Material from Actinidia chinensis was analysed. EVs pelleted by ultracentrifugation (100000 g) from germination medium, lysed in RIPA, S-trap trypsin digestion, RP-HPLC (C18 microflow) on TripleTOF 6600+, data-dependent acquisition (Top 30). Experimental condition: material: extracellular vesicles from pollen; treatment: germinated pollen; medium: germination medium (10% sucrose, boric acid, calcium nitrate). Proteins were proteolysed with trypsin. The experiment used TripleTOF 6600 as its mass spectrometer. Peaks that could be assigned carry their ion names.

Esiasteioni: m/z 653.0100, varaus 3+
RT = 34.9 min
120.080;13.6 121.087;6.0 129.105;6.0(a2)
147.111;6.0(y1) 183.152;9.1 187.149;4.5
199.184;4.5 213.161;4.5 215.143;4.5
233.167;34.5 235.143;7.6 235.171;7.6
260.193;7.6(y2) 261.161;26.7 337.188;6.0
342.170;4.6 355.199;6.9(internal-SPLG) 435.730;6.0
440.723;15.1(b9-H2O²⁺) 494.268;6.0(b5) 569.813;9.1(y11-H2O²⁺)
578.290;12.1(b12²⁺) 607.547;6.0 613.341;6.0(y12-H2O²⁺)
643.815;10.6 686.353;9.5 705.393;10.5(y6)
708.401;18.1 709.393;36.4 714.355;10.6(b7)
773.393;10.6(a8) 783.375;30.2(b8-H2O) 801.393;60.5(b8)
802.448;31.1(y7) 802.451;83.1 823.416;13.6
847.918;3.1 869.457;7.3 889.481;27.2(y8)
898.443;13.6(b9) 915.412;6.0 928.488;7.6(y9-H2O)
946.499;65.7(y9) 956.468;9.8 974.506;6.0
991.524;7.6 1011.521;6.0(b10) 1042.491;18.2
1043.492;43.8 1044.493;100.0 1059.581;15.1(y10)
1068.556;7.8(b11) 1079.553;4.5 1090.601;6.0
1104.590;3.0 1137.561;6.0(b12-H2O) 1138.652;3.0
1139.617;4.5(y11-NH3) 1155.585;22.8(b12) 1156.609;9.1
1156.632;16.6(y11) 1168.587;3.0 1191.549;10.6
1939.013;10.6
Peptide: GVHLSGYSPLGSPGTTWLK
Estimated probability: 99%
Precursor mass error: -1.2 ppm | Intensity explained: 43% | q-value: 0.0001